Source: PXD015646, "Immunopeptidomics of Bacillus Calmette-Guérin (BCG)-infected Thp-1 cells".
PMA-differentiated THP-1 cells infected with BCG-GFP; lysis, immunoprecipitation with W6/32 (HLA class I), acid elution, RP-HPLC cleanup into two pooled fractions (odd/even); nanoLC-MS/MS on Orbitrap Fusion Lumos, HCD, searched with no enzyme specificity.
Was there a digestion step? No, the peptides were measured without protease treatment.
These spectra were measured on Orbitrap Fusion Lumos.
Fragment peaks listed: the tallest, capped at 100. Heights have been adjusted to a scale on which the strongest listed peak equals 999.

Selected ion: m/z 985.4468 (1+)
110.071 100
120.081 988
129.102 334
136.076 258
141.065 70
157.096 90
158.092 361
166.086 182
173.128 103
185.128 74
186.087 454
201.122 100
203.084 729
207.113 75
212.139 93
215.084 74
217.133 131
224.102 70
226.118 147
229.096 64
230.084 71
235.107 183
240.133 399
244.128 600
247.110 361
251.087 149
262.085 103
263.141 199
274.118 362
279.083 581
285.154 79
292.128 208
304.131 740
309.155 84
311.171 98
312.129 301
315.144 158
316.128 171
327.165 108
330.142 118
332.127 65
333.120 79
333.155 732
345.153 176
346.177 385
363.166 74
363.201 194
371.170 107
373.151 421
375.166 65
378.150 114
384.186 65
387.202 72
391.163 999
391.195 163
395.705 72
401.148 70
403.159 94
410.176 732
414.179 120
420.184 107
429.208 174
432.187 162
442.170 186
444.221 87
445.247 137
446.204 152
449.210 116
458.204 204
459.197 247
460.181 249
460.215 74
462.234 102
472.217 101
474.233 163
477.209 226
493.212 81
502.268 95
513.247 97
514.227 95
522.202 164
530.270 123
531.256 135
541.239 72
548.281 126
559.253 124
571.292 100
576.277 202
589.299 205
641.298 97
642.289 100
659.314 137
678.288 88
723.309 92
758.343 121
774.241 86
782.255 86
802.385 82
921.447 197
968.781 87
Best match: NAFSGVM[Oxidation]ML [very high, 98%]
PTMs: oxidation on M7; Calculated mass: 984.4409 Da; Error: -1.4 ppm; Observed mass: 984.440 Da; Order taken from the database: N1-A2, M8-L9
What each peak is:
| m/z | ion |
|---|---|
| 263.141 | y2 |
| 410.176 | y3 |
| 186.087 | b2 |
| 333.155 | b3 |
| 420.184 | b4 |
| 477.209 | b5 |
| 576.277 | b6 |
| 723.309 | b7 |
| 346.177 | y3-CH4SO |
| 445.247 | y4-CH4SO |
| 502.268 | y5-CH4SO |
| 589.299 | y6-CH4SO |
| 403.159 | b4-NH3 |
| 459.197 | b5-H2O |
| 460.181 | b5-NH3 |
| 559.253 | b6-NH3 |
| 659.314 | b7-CH4SO |
| 158.092 | a2 |
| 449.210 | a5 |
| 548.281 | a6 |
| 921.447 | precursor-CH4SO |
| 226.118 | int SGV-H2O |
| 244.128 | int SGV |
| 274.118 | int FSG-H2O |
| 292.128 | int FSG |
| 304.131 | int GVM[Oxidation] |
| 363.166 | int AFSG |
| 378.150 | int VM[Oxidation]M |
| 391.163 | int SGVM[Oxidation] |
| 391.195 | int FSGV |
| 120.081 | immonium F |